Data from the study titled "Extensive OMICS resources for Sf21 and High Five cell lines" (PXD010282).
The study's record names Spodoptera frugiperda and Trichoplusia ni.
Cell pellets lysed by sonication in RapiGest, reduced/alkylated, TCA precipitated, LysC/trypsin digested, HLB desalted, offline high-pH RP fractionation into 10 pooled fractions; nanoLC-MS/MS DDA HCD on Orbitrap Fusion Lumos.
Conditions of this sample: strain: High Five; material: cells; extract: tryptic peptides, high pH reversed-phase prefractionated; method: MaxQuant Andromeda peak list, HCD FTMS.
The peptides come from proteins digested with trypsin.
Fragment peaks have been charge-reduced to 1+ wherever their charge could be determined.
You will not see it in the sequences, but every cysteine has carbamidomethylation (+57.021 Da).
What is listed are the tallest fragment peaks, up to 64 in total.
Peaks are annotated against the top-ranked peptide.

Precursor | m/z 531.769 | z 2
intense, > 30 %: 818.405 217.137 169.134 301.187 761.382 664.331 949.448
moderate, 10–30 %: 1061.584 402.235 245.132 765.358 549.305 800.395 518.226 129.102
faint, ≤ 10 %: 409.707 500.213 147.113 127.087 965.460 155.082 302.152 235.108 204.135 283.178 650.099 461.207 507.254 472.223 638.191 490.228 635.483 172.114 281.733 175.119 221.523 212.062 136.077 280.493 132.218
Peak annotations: 147.113 = y1 +K; 204.135 = y2 +G; 301.187 = y3 +P; 402.235 = y4 +T; 549.305 = y5 +F; 664.331 = y6 +N(+0.98); 761.382 = y7 +P; 818.405 = y8 +G; 409.707 = y8++; 949.448 = y9 +M; 245.132 = b2 +IM; 302.152 = b3 +G; 129.102 = y1-H2O; 283.178 = y3-H2O; 800.395 = y8-H2O; 217.137 = a2; 127.087 = GP-CO internal; 155.082 = GP internal; 461.207 = PN(+0.98)FT internal
Top hit: IMGPN(+0.98)FTPGK
Confidence: 99%
Modifications: deamidation on N5; Chemical formula: C48H75N11O14S; Calculated monoisotopic mass: 1061.5216 Da; Explained intensity: 76%; Bond coverage: 9 of 9